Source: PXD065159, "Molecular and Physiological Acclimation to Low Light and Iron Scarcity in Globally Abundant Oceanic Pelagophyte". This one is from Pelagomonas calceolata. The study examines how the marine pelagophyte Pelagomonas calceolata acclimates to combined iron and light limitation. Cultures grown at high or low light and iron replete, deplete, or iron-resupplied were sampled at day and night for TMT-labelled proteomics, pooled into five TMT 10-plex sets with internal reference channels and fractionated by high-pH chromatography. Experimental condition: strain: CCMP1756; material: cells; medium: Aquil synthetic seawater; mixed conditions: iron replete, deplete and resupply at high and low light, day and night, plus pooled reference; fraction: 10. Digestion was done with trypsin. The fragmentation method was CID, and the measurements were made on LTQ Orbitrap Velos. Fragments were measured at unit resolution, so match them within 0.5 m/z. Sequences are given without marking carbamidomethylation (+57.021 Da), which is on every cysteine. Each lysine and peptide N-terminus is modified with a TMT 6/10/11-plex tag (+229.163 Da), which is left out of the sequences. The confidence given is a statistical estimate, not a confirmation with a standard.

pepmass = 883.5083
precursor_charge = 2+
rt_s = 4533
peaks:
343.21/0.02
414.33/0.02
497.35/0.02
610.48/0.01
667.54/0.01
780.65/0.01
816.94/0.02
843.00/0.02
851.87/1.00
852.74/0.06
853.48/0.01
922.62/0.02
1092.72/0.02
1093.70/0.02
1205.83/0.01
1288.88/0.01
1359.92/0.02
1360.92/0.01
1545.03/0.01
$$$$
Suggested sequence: LAM(ox)LGIFSLISEAR 90%
PTMs: oxidation on M3
Molecular formula: C77[13C]4H137N18[15N]O22S
Calculated mass: 1765.0011 Da
Matched intensity: 3%
Backbone bonds with an ion: 1 of 13
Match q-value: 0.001
Species: Pelagomonas calceolata
Observed mass: 1765.002 Da
Residues whose order the peaks leave open: L1-L4, G5-R14
Matched peaks: y10 = 1092.72, y10 13C = 1093.70